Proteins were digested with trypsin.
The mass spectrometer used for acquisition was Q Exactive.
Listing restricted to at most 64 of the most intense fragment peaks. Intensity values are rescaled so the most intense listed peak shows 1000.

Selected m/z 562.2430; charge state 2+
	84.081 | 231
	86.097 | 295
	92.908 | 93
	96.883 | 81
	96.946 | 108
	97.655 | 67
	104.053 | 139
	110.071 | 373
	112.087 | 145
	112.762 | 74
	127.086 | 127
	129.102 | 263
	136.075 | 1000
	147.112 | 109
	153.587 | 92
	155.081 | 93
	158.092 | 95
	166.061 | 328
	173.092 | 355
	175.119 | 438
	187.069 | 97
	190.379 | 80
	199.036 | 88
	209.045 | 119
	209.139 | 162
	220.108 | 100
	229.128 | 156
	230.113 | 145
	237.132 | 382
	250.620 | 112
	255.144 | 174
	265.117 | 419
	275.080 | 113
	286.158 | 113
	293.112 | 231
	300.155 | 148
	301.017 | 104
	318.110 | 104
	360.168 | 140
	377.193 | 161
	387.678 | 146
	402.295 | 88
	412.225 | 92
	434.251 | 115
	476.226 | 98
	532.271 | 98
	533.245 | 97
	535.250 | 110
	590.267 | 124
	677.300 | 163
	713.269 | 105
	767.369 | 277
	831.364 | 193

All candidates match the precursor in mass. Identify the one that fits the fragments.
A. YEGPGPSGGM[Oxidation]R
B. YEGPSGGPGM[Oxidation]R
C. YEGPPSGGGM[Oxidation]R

Chosen: B (YEGPSGGPGM[Oxidation]R). Series b and y, matched ions: 5 for A, 8 for B and 5 for C.

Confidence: 98%
Ion assignments:
m/z 136.08: immonium Y
m/z 175.12: y1
m/z 265.12: a2
m/z 767.37: y9-CH4SO
m/z 293.11: b2
m/z 831.36: y9
m/z 677.30: y7
m/z 387.68: y8++
m/z 112.09: immonium R-NH3
m/z 104.05: immonium M
m/z 590.27: y6
m/z 476.23: y4
m/z 533.25: y5
m/z 158.09: y1-NH3
m/z 412.23: y4-CH4SO